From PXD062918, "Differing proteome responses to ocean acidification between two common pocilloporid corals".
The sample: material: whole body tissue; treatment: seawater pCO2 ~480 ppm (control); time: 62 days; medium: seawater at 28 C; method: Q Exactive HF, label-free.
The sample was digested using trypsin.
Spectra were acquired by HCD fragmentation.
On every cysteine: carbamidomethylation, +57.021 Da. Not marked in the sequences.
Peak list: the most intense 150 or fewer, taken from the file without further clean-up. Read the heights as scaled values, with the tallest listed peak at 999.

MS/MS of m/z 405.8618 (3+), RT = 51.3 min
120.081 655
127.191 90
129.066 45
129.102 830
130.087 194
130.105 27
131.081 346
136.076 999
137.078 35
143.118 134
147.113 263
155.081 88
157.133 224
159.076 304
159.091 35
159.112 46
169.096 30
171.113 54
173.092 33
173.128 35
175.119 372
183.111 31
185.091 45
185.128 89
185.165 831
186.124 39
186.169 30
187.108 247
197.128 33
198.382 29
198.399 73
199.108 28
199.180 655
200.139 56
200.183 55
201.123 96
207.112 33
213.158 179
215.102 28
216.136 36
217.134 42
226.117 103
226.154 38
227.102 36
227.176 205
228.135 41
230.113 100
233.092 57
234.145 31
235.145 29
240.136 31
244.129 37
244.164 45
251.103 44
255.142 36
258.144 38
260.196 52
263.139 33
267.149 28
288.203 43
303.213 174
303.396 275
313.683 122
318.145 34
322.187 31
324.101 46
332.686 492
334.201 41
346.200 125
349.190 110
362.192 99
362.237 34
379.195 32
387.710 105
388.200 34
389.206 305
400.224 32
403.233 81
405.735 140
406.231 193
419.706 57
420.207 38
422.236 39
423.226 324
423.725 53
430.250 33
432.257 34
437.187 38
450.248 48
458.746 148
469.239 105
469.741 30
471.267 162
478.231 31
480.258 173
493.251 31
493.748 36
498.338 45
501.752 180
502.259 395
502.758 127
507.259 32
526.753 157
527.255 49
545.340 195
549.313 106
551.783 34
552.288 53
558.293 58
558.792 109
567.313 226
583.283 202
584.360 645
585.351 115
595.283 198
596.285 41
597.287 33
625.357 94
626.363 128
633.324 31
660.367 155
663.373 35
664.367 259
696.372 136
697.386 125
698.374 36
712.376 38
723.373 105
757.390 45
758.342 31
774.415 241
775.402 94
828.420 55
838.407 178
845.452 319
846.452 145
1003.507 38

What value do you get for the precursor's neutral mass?
By the relation M = (m/z − 1.00728) × 3, M is 1214.564 Da.

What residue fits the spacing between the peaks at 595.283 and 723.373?
The residue matching the gap of 128.090 is lysine (K), residue mass 128.095.

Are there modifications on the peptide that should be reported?
No reportable modification.

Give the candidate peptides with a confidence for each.
YDVDKDASFR [very strong, 99%]

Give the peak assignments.
120.081 imm F, 136.076 imm Y, 137.078 imm Y isotope, 175.119 y1+, 251.103 a2+, 322.187 y2+, 362.192 y6++, 419.706 y7++, 420.207 y7++ isotope, 469.239 y8++, 469.741 y8++ isotope, 480.258 y4+, 526.753 y9++, 527.255 y9++ isotope, 595.283 y5+, 596.285 y5+ isotope, 597.287 y5+ 2nd isotope, 723.373 y6+, 838.407 y7+

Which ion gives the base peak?
Assignment for m/z 136.076: imm Y, i.e. the immonium ion of tyrosine.

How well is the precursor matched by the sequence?
Against the calculated m/z of 405.8595, the error is +5.6 ppm.